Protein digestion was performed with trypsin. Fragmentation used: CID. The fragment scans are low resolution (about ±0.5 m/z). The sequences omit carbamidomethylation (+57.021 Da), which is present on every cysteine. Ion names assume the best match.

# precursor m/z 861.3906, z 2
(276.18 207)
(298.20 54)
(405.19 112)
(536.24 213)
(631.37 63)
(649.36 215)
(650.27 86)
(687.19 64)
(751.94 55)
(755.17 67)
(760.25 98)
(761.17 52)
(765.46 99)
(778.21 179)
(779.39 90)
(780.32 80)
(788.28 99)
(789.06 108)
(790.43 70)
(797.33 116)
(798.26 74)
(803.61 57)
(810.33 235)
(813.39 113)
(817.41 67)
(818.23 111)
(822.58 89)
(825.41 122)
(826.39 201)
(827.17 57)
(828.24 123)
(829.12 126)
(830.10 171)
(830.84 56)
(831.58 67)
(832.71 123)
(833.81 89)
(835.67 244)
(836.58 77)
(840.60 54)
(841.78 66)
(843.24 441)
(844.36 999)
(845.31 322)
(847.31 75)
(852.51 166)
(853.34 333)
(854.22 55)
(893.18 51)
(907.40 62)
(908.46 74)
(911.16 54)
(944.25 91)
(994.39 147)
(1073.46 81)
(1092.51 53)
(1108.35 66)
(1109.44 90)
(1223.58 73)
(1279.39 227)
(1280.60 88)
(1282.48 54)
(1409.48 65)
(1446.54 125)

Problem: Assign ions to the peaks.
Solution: {"276.18": "y2", "405.19": "y3", "536.24": "y4", "649.36": "y5", "778.21": "y6", "907.40": "y7", "994.39": "y8", "1108.35": "y9", "1279.39": "y11", "944.25": "b9", "1073.46": "b10", "1446.54": "b13", "788.28": "y14-H2O^2", "797.33": "b8-H2O or y14^2", "852.51": "p-H2O^2", "853.34": "p-NH3^2", "650.27": "y5 iso1", "779.39": "y6 iso1"}

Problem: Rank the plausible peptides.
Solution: KGQEGNNSEELMETR [99%]

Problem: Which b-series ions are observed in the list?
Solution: b9, b10 and b13.

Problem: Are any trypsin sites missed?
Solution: 1 missed, following K1.

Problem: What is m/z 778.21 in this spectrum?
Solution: The identity of the m/z 778.21 peak is y6: the last 6 residues (ELMETR), charge 1+.